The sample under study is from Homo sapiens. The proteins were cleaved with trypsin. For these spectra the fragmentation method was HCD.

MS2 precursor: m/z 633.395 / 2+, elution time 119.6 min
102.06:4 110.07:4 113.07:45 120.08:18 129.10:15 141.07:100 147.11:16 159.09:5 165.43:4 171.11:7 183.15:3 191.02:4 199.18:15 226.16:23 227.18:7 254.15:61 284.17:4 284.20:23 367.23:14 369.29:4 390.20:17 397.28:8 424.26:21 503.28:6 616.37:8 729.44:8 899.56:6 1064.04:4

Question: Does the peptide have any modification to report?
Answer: Yes, as follows: carbamylation on the N-terminus.

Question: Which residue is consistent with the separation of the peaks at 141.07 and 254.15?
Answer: It works out to 113.08, which fits leucine or isoleucine (L/I) (residue mass 113.08).

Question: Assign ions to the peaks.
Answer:
147.11	y1
390.20	y3
503.28	y4
616.37	y5
729.44	y6
899.56	y8
141.07	b1
254.15	b2
367.23	b3
424.26	b4
129.10	y1-H2O
113.07	a1
226.16	a2
171.11	LG internal
199.18	LL-CO internal
227.18	LL internal
284.20	LLG internal
397.28	LLGL internal
102.06	imm. E

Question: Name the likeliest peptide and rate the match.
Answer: [Carbamyl]-PLLGLILLNEK
Confidence in the match: high